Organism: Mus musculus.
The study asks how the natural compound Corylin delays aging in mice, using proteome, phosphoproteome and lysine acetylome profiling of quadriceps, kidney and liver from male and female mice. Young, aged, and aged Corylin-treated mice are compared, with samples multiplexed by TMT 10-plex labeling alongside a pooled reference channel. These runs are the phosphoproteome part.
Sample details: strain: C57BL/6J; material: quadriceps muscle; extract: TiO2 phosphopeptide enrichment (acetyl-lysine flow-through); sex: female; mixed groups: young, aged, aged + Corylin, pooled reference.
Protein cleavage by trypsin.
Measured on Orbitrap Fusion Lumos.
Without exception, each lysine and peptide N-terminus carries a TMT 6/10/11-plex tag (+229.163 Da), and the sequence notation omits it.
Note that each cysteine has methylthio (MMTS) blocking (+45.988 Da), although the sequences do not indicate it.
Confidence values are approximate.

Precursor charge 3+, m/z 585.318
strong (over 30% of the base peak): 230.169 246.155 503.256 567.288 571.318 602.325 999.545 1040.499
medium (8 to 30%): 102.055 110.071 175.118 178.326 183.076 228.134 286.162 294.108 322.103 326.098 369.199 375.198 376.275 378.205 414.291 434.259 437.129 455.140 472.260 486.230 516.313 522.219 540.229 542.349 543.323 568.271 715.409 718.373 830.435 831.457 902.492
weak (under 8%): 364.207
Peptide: GFHPSPALSDLIDR
How sure: 0.99
Modifications: only the fixed ones; Calculated monoisotopic mass: 1752.9362 Da; Explained intensity: 28%; Bond coverage: 8 of 13; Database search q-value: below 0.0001; Protein match: Muscular LMNA-interacting protein (Mlip, Q5FW52)
Peaks accounted for:
110.071	H immonium
175.118	y1
230.169	tag ion
286.162	b3++
369.199	b5-H2O++
378.205	b5++
434.259	b2
516.313	y4
543.323	a3
571.318	b3
718.373	y6
831.457	y7
902.492	y8
999.545	y9